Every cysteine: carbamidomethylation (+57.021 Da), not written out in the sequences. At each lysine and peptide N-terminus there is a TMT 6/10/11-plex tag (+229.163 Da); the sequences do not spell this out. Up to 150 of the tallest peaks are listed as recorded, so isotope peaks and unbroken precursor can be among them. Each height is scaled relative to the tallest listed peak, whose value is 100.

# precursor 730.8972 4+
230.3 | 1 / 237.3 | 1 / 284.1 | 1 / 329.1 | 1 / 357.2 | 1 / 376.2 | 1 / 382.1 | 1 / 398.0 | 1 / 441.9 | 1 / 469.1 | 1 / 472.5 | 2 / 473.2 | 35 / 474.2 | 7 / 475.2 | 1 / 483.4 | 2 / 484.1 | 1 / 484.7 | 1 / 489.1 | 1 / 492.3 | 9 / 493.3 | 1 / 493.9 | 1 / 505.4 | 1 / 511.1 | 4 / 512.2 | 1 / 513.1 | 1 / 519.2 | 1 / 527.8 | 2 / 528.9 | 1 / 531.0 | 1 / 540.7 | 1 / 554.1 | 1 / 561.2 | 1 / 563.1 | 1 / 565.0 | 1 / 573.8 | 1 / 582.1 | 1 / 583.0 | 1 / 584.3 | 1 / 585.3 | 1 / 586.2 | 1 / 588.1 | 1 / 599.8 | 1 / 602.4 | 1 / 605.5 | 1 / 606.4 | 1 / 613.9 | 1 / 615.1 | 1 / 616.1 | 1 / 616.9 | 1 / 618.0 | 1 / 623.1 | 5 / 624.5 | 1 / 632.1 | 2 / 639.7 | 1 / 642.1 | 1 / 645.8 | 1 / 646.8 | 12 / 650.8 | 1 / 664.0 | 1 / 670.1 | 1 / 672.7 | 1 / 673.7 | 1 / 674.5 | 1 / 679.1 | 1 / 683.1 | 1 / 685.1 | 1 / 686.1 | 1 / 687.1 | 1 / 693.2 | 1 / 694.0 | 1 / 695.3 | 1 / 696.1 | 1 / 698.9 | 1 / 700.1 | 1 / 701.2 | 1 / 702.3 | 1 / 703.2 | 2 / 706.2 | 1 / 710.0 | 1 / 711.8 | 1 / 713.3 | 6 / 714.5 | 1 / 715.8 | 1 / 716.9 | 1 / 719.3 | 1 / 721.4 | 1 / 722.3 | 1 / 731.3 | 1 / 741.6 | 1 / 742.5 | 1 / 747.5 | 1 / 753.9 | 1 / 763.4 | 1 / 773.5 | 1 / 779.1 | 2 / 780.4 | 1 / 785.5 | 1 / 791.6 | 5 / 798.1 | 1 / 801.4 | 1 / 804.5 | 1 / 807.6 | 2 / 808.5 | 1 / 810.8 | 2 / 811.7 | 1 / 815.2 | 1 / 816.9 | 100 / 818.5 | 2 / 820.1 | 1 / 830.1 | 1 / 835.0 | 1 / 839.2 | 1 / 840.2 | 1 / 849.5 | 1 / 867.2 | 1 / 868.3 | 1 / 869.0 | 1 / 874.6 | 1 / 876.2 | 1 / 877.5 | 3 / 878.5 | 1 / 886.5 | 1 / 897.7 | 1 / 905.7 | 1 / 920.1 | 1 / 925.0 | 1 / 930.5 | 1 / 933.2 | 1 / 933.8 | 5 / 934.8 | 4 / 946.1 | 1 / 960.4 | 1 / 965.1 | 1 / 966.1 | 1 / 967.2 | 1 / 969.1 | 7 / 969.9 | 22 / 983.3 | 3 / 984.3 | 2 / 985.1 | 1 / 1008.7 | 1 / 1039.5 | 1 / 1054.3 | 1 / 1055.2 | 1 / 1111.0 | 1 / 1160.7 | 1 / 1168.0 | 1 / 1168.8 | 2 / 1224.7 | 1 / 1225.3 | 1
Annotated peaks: y2 473.2, y7 983.3, y7++ 492.3, y8++ 527.8, b12++ 791.6, b14++ 877.5, b15++ 933.8, b16++ 969.9, b21+++ 816.9, y2 M+1 474.2, y7 M+1 984.3
Sequence: LALVHDMAECIVGDIAPADNIPK (high)
Chemical formula: C123[13C]8H216N30[15N]2O38S2; Error: -0.2 ppm; Organism: Mus musculus; Neutral mass: 2919.560 Da; Order not shown by the fragments: L1-V12, G13-D14, P17-I21, P22-K23

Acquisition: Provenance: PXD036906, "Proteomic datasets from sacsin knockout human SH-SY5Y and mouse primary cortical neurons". organism=Mus musculus. Peptides were produced with trypsin as the protease. The data were collected using CID fragmentation. MS2 resolution: low (0.5 m/z tolerance).